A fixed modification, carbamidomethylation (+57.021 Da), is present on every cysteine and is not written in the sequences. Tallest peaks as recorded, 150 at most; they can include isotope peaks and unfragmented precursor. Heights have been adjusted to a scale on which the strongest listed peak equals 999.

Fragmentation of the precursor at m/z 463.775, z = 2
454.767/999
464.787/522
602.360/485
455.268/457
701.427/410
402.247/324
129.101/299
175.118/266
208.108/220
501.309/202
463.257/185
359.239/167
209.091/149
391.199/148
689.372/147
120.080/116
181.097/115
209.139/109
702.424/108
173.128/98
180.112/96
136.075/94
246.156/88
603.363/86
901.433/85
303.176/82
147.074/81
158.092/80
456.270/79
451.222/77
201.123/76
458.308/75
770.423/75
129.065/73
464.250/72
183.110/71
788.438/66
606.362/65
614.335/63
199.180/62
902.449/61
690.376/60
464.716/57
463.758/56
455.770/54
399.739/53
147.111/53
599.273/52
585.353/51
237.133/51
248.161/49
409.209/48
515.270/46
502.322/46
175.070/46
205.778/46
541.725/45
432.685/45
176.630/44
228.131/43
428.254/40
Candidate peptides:
#1 QPVTVVQR	0.99
Elemental formula: C40H71N13O12
Calculated mass: 925.5345 Da
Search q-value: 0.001
Protein: HTH OST-type domain-containing protein (mip-1, Q18509)
Position in protein: 208-215
Stretches of unproven order: none
Assigned peaks: 158.092 y1-NH3, 173.128 int(VT-CO), 175.118 y1, 201.123 int(VT), 208.108 b2-H2O, 209.091 b2-NH3, 228.131 int(VQ), 303.176 y2, 399.739 y7 2+, 402.247 y3, 409.209 b4-NH3, 454.767 prec-H2O 2+, 455.268 prec-H2O 2+ isotope, 455.770 prec-H2O 2+ 2nd isotope, 501.309 y4, 602.360 y5, 603.363 y5 isotope, 606.362 b6-H2O, 701.427 y6, 702.424 y6 isotope

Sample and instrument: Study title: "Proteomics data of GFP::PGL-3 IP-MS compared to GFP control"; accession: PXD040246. Source organism: Caenorhabditis elegans. The sample: material: embryos; treatment: heat stress (26 °C); extract: GFP-Trap immunoprecipitation. Protease used: trypsin. Mass spectrometer Orbitrap Exploris 480, fragmentation HCD.